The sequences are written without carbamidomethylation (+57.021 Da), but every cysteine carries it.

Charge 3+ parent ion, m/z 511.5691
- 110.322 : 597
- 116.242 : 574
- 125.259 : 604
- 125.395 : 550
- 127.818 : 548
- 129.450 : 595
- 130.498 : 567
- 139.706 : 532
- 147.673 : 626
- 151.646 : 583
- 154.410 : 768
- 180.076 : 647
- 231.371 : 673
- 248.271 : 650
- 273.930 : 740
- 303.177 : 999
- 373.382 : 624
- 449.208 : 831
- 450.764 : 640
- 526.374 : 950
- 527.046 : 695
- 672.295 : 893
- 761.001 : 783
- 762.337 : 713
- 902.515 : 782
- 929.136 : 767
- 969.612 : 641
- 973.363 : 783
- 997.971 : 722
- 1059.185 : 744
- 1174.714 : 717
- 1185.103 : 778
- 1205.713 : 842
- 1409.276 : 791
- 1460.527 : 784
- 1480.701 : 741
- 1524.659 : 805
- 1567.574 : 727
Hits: {"DNAKENVSGADEGAR": "60%"}
Identified fragments: 303.18 (y3); 762.34 (y8); 672.30 (b6); 449.21 (b9-H2O^2+)

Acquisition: The sample analysed here came from Glycine max. The sample: material: seed (soy ingredient); extract: Tris-HCl urea DTT PVPP buffer, tryptic digest. Proteolysis was carried out with trypsin. Spectra were acquired by HCD fragmentation; the instrument was Q Exactive.